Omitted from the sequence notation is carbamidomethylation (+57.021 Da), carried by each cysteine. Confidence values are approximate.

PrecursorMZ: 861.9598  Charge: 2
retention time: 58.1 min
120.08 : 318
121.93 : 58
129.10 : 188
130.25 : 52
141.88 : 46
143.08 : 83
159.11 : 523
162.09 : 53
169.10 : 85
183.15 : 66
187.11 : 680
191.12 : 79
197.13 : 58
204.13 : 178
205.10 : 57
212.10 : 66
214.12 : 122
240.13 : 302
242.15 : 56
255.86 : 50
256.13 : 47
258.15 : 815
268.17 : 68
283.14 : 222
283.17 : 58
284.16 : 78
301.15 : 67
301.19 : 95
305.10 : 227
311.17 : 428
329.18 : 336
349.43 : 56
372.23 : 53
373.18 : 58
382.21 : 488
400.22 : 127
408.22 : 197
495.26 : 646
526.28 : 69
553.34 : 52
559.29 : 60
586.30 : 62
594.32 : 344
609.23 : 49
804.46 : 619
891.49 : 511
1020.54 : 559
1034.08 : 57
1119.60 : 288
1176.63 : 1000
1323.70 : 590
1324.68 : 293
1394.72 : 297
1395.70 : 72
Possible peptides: not identified
Observed mass: 1721.905 Da

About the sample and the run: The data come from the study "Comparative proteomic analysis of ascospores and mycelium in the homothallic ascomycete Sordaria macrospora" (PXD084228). Source species: Sordaria macrospora. Sample conditions: genotype: wild type; medium: SWG medium. Digestion enzyme: trypsin. Fragmentation was carried out by HCD, with Q Exactive HF as the instrument.